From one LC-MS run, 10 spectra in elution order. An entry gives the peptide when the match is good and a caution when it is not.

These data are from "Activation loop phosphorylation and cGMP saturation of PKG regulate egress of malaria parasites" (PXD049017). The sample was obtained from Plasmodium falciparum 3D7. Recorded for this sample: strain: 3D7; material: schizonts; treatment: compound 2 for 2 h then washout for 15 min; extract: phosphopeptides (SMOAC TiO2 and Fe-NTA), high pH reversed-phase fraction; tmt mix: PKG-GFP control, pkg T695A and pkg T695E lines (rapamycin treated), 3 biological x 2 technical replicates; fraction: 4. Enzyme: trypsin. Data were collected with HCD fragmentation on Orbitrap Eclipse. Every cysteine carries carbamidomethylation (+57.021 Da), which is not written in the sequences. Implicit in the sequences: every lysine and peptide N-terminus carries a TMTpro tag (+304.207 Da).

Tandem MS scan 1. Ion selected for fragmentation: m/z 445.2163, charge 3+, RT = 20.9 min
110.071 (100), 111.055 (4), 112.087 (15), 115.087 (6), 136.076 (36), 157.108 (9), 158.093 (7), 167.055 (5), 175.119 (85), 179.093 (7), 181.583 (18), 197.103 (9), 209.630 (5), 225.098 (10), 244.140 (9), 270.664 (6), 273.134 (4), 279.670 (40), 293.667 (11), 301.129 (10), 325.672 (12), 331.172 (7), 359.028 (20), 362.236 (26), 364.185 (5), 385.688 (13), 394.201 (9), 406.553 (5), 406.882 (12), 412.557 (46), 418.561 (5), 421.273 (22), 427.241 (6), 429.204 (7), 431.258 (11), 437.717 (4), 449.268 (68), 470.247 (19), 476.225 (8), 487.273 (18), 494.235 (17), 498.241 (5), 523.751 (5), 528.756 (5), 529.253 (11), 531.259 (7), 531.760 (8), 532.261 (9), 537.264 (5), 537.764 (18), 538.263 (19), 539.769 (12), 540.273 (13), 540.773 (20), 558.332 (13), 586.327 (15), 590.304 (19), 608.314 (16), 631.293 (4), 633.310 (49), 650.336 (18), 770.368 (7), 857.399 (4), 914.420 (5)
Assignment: GSHYS[Phospho]SRR
Reliability: 65%
Also possible: GSHYSS[Phospho]RR 25%
Source protein: RNA-binding protein, putative (PF3D7_1110400, Q8IIQ7)
Assignments under the best match: 175.119 = y(1), 209.630 = y(3)²⁺, 362.236 = b(1), 449.268 = b(2), 586.327 = b(3), 293.667 = b(3)²⁺, 157.108 = y(1)-H2O, 158.093 = y(1)-NH3, 487.273 = y(4)-H3PO4, 244.140 = y(4)-H3PO4²⁺, 650.336 = y(5)-H3PO4, 325.672 = y(5)-H3PO4²⁺, 394.201 = y(6)-H3PO4²⁺, 437.717 = y(7)-H3PO4²⁺, 431.258 = b(2)-H2O, 421.273 = a(2), 558.332 = a(3), 412.557 = prec-H3PO4³⁺, 197.103 = internal-SH-CO, 225.098 = internal-SH, 273.134 = internal-HY-CO, 301.129 = internal-HY, 110.071 = immonium H, 112.087 = immonium R-NH3, 136.076 = immonium Y

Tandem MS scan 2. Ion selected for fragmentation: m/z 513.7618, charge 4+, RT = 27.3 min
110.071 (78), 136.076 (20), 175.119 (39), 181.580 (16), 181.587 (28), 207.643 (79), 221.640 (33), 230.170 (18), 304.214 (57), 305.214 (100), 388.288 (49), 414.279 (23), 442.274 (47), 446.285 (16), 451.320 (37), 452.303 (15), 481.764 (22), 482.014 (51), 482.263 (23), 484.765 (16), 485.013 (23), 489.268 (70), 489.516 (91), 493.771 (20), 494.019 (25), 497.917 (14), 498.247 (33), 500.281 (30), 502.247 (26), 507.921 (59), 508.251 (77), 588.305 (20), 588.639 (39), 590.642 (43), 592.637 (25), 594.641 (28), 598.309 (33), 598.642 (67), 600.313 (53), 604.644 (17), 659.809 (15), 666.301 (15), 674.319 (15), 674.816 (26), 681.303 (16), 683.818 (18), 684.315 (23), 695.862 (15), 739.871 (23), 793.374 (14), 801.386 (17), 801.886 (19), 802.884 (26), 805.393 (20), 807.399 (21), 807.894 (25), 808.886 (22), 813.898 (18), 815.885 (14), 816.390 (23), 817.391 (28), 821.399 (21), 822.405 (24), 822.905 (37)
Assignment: HS[Phospho]SSRNNYDRK
Reliability: 40%
Also possible: HSS[Phospho]SRNNYDRK 30%; HSSS[Phospho]RNNYDRK 20%
Source protein: RNA-binding protein, putative (PF3D7_1110400, Q8IIQ7)
Assignments under the best match: 451.320 = y(1), 304.214 = y(2)²⁺, 500.281 = y(5)²⁺, 442.274 = b(1), 221.640 = b(1)²⁺, 674.319 = b(9)-H3PO4²⁺, 414.279 = a(1), 489.268 = prec-H3PO4⁴⁺, 110.071 = immonium H, 136.076 = immonium Y, 305.214 = whole tag, 489.516 = prec-H3PO4⁴⁺ iso1

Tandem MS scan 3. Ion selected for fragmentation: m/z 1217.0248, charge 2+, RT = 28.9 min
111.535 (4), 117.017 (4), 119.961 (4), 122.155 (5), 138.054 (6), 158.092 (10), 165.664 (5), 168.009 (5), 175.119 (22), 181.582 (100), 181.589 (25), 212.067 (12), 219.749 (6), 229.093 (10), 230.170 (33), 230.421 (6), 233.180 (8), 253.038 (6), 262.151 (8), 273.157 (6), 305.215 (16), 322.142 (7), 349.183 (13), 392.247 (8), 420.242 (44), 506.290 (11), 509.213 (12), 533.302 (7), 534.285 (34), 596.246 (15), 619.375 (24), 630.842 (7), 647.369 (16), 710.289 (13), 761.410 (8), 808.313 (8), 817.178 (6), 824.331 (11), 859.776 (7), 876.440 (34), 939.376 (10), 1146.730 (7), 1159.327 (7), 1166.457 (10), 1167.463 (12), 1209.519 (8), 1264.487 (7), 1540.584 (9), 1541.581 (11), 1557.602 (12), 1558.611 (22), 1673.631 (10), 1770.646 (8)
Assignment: DNINDYNNNNNNNSCSSR
Reliability: 99%
Also possible: none in contention
Cleavages seen: 13 of 17
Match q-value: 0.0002
Source protein: Intron-binding protein aquarius, putative (PF3D7_1352700, Q8IDH3)
Assignments: 175.119 = y(1), 262.151 = y(2), 349.183 = y(3), 509.213 = y(4), 596.246 = y(5), 710.289 = y(6), 824.331 = y(7), 1166.457 = y(10), 1557.602 = y(13), 420.242 = b(1), 534.285 = b(2), 647.369 = b(3), 761.410 = b(4), 876.440 = b(5), 158.092 = y(1)-NH3, 1540.584 = y(13)-NH3, 392.247 = a(1), 506.290 = a(2), 619.375 = a(3), 229.093 = internal-NN, 305.215 = whole tag, 1167.463 = y(10) iso1, 1541.581 = y(13)-NH3 iso1, 1558.611 = y(13) iso1

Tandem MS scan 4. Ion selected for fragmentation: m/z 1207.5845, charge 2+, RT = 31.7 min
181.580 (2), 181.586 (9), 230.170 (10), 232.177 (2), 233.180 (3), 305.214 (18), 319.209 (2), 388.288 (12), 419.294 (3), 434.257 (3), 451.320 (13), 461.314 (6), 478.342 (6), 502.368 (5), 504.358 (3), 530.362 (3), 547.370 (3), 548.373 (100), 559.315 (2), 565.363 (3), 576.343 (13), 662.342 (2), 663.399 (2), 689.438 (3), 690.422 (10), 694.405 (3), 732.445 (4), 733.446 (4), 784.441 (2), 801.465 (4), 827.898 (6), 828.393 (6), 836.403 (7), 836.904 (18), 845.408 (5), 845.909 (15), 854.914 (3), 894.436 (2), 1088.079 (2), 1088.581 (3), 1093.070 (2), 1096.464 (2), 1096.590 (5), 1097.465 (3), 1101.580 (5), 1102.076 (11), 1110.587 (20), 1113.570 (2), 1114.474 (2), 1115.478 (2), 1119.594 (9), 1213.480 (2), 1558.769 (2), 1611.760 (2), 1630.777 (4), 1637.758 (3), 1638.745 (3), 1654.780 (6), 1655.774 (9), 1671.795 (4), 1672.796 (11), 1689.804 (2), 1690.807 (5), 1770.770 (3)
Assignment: ENNNNNNMNSGNVENK
Reliability: 90%
Also possible: none in contention
Cleavages seen: 5 of 15
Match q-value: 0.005
Source protein: carbamoyl-phosphate synthase (ammonia) (PF3D7_1308200, Q8IEN3)
Assignments: 451.320 = y(1), 565.363 = y(2), 694.405 = y(3), 434.257 = b(1), 662.342 = b(3), 305.214 = whole tag

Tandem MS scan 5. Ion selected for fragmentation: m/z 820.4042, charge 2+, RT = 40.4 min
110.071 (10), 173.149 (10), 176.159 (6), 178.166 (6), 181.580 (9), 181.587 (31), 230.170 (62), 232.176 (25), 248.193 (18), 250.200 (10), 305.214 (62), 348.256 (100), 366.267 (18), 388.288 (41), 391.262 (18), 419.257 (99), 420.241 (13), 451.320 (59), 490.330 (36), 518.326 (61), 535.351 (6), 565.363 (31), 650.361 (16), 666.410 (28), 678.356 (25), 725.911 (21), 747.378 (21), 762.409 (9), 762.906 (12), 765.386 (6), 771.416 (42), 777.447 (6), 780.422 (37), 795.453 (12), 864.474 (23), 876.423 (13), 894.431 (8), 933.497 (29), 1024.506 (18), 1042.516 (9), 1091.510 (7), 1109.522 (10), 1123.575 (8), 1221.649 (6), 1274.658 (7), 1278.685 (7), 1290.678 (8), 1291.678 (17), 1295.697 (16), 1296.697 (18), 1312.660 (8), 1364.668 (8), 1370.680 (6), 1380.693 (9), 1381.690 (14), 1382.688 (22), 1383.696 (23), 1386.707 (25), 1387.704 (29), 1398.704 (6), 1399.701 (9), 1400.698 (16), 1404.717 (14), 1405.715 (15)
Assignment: NVCS[Phospho]ETNK
Reliability: 95%
Also possible: NVCSET[Phospho]NK 5%
Cleavages seen: 7 of 7
Source protein: Pantothenate kinase 2, putative (PF3D7_1437400, Q8IL92)
Assignments under the best match: 451.320 = y(1), 565.363 = y(2), 666.410 = y(3), 795.453 = y(4), 419.257 = b(1), 518.326 = b(2), 678.356 = b(3), 777.447 = y(4)-H2O, 864.474 = y(5)-H3PO4, 1024.506 = y(6)-H3PO4, 1123.575 = y(7)-H3PO4, 747.378 = b(4)-H3PO4, 876.423 = b(5)-H3PO4, 1091.510 = b(7)-H3PO4, 391.262 = a(1), 490.330 = a(2), 650.361 = a(3), 771.416 = prec-H3PO4²⁺, 305.214 = whole tag

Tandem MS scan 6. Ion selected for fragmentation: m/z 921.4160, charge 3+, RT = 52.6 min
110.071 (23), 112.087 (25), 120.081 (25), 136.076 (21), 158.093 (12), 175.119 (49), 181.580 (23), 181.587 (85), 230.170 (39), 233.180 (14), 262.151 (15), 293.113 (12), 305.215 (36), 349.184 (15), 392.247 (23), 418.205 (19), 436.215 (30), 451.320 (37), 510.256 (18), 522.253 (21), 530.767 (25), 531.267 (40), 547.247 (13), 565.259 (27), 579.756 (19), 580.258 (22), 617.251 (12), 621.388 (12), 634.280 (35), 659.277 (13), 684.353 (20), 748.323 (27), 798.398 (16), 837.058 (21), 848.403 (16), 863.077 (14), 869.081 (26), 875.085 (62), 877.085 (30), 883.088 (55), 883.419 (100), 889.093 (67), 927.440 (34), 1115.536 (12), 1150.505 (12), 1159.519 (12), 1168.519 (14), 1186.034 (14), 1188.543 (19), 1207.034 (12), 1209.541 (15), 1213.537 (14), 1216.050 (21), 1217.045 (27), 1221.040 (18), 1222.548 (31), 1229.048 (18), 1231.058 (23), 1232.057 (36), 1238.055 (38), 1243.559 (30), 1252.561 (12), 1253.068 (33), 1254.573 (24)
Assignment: SYENEFNLSTDRRNS[Phospho]ESSSR
Reliability: 85%
Also possible: SYENEFNLSTDRRNSES[Phospho]SSR 10%
Cleavages seen: 11 of 19
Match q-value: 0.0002
Source protein: Uncharacterized protein (PF3D7_0301600, C0H468)
Assignments under the best match: 175.119 = y(1), 262.151 = y(2), 349.184 = y(3), 436.215 = y(4), 565.259 = y(5), 579.756 = y(9)²⁺, 392.247 = b(1), 684.353 = b(3), 798.398 = b(4), 927.440 = b(5), 1188.543 = b(7), 158.093 = y(1)-NH3, 418.205 = y(4)-H2O, 547.247 = y(5)-H2O, 634.280 = y(6)-H3PO4, 748.323 = y(7)-H3PO4, 530.767 = y(9)-H3PO4²⁺, 112.087 = immonium R-NH3, 120.081 = immonium F, 136.076 = immonium Y, 305.215 = whole tag, 580.258 = y(9)²⁺ iso1

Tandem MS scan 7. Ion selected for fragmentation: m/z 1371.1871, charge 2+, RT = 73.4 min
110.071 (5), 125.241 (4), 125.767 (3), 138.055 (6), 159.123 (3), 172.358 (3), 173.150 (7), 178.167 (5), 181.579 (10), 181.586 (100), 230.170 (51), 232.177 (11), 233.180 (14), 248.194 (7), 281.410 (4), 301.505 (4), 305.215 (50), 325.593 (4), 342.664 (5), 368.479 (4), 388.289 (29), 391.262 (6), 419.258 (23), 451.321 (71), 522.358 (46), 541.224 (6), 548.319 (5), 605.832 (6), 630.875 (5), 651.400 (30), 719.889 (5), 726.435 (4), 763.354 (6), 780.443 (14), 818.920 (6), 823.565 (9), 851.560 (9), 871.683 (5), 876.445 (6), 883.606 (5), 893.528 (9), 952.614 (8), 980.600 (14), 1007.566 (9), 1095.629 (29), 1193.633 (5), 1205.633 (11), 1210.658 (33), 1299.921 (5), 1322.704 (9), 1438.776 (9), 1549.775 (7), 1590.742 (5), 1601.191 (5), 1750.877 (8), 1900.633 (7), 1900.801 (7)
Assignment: NKEDDLDS[Phospho]ENLEEAK
Reliability: 99%
Also possible: none in contention
Cleavages seen: 12 of 14
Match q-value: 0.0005
Source protein: Uncharacterized protein (PF3D7_1345400, A0A5K1K9F6)
Assignments: 451.321 = y(1), 522.358 = y(2), 651.400 = y(3), 780.443 = y(4), 893.528 = y(5), 1007.566 = y(6), 419.258 = b(1), 851.560 = b(2), 980.600 = b(3), 1095.629 = b(4), 1210.658 = b(5), 1438.776 = b(7), 719.889 = b(7)²⁺, 1205.633 = y(8)-H3PO4, 1193.633 = b(5)-NH3, 818.920 = b(9)-H3PO4²⁺, 1750.877 = b(10)-H3PO4, 391.262 = a(1), 823.565 = a(2), 952.614 = a(3), 305.215 = whole tag

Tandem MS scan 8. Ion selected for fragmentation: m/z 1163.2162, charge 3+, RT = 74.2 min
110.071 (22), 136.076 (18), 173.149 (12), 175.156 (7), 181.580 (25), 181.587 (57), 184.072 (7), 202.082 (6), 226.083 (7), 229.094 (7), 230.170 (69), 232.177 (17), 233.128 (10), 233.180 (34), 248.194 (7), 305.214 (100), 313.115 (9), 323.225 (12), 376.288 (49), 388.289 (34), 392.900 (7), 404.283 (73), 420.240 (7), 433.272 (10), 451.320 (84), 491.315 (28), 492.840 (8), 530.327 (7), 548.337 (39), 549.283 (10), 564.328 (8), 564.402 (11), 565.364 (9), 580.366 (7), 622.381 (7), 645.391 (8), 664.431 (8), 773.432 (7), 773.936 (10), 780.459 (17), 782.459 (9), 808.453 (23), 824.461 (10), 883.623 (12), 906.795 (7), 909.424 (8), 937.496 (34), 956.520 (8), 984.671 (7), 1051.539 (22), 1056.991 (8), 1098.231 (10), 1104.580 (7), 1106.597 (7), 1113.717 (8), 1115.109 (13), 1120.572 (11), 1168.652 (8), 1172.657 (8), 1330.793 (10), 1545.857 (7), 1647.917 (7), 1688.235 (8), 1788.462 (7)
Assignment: VSGPYENS[Phospho]ENS[Phospho]NVTSESEETKK
Reliability: 45%
Also possible: VSGPYENS[Phospho]ENSNVT[Phospho]SESEETKK 25%; VSGPYENSENS[Phospho]NVT[Phospho]SESEETKK 25%
Assignments under the best match: 451.320 = y(1), 883.623 = y(2), 984.671 = y(3), 492.840 = y(3)²⁺, 1113.717 = y(4), 1545.857 = y(8), 773.432 = y(8)²⁺, 404.283 = b(1), 491.315 = b(2), 548.337 = b(3), 645.391 = b(4), 808.453 = b(5), 937.496 = b(6), 1051.539 = b(7), 530.327 = b(3)-H2O, 376.288 = a(1), 780.459 = a(5), 136.076 = immonium Y, 305.214 = whole tag, 773.936 = y(8)²⁺ iso1

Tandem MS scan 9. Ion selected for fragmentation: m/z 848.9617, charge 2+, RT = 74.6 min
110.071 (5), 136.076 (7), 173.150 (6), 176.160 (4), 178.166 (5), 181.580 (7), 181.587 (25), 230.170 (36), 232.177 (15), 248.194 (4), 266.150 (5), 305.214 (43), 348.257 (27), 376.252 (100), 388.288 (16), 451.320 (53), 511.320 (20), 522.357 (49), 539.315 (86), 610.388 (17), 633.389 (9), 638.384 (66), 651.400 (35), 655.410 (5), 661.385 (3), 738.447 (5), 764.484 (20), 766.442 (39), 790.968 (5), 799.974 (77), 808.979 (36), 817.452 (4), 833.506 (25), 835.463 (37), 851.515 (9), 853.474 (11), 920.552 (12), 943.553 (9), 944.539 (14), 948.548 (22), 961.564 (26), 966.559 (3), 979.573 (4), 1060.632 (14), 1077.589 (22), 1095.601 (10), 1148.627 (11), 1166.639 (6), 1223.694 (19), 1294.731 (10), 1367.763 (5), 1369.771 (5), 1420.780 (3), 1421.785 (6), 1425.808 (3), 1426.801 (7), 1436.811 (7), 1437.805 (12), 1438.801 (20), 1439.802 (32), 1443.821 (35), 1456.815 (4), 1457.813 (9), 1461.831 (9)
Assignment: AYVQS[Phospho]IEAK
Reliability: 99%
Also possible: none in contention
Cleavages seen: 8 of 8
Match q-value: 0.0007
Source protein: 60S ribosomal protein L24, putative (PF3D7_1309100, Q8IEM3)
Assignments: 451.320 = y(1), 522.357 = y(2), 651.400 = y(3), 764.484 = y(4), 376.252 = b(1), 539.315 = b(2), 638.384 = b(3), 766.442 = b(4), 633.389 = y(3)-H2O, 833.506 = y(5)-H3PO4, 961.564 = y(6)-H3PO4, 1060.632 = y(7)-H3PO4, 1223.694 = y(8)-H3PO4, 835.463 = b(5)-H3PO4, 948.548 = b(6)-H3PO4, 1077.589 = b(7)-H3PO4, 1148.627 = b(8)-H3PO4, 348.257 = a(1), 511.320 = a(2), 610.388 = a(3), 738.447 = a(4), 799.974 = prec-H3PO4²⁺, 136.076 = immonium Y, 305.214 = whole tag

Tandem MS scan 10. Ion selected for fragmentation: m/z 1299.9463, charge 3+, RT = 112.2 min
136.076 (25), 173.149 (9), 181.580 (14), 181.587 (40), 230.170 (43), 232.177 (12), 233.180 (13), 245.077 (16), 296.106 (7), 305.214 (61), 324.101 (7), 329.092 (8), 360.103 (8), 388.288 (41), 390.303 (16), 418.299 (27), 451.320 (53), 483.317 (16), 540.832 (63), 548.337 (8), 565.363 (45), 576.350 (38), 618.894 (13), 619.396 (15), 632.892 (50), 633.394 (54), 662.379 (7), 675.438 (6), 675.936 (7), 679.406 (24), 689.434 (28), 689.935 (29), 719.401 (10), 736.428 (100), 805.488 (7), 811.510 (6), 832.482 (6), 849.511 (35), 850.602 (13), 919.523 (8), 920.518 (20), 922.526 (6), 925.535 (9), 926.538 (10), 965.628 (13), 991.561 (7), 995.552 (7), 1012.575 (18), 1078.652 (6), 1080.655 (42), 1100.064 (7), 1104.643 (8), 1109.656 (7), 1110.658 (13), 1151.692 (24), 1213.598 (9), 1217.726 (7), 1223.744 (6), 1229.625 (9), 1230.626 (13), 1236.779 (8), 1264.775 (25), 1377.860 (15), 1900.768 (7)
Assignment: LKDDALLYS[Phospho]NDDEDEDEGCYLGNNK
Reliability: 95%
Also possible: none in contention
Cleavages seen: 14 of 24
Source protein: AP2 domain transcription factor, putative (PF3D7_1107800, Q8IIS4)
Assignments: 451.320 = y(1), 565.363 = y(2), 679.406 = y(3), 736.428 = y(4), 849.511 = y(5), 1012.575 = y(6), 1229.625 = y(8), 418.299 = b(1), 850.602 = b(2), 965.628 = b(3), 483.317 = b(3)²⁺, 1080.655 = b(4), 540.832 = b(4)²⁺, 1151.692 = b(5), 576.350 = b(5)²⁺, 1264.775 = b(6), 632.892 = b(6)²⁺, 1377.860 = b(7), 689.434 = b(7)²⁺, 548.337 = y(2)-NH3, 662.379 = y(3)-NH3, 719.401 = y(4)-NH3, 832.482 = y(5)-NH3, 995.552 = y(6)-NH3, 390.303 = a(1), 1236.779 = a(6), 245.077 = internal-DE, 296.106 = internal-CY-CO, 324.101 = internal-CY, 360.103 = internal-DDE, 136.076 = immonium Y, 305.214 = whole tag, 633.394 = b(6)²⁺ iso1, 689.935 = b(7)²⁺ iso1, 1230.626 = y(8) iso1